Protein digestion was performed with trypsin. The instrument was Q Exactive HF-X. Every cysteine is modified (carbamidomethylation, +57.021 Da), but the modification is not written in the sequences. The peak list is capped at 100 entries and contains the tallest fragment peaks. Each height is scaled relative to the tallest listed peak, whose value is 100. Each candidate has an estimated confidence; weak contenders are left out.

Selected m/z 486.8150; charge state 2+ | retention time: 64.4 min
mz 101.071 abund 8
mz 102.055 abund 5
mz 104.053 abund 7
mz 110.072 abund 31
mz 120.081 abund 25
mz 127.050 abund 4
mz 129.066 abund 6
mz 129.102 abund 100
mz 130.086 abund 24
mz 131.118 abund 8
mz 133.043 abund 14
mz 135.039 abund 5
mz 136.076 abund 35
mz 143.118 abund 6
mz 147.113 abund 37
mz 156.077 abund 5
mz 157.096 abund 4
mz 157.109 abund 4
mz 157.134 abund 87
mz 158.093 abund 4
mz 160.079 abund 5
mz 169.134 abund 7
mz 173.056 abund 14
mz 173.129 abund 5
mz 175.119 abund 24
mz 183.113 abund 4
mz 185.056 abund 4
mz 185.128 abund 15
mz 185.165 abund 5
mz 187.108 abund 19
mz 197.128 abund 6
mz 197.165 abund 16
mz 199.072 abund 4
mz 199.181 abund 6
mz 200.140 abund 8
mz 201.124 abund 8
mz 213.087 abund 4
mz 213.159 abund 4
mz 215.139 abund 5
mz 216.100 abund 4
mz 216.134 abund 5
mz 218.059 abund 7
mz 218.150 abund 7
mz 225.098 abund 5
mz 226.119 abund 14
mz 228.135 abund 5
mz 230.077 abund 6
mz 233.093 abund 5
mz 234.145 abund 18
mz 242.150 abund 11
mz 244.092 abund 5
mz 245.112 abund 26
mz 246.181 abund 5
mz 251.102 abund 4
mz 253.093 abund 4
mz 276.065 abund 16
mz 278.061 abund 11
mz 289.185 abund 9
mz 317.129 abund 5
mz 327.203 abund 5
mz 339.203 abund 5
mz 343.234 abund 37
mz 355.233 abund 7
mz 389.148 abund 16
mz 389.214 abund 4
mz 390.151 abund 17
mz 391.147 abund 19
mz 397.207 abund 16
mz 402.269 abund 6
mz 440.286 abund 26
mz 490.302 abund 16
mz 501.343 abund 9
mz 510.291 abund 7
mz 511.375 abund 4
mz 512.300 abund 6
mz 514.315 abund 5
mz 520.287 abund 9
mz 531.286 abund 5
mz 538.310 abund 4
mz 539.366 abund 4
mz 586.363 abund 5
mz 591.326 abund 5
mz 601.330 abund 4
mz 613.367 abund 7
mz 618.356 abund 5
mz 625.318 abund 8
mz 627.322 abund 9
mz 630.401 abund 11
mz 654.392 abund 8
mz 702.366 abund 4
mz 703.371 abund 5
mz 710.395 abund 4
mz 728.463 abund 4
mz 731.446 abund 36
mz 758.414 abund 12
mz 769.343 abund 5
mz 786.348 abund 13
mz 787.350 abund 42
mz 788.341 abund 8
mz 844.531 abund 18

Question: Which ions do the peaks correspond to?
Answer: {"y1": 147.113, "y2": 246.181, "y3": 343.234, "y4": 490.302, "y5": 618.356, "y6": 731.446, "y7": 844.531, "b5": 630.401, "y1-H2O": 129.102, "y1-NH3": 130.086, "y5-NH3": 601.330, "b5-NH3": 613.367, "imm(Q)": 101.071, "imm(F)": 120.081}

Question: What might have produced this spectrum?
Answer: KILQFPVK
Match confidence: 99%
Alternatives: nothing close

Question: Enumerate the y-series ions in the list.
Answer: y1, y2, y3, y4, y5, y6 and y7.

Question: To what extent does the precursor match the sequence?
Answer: The calculated value is m/z 486.8157, and the resulting error is -1.4 ppm.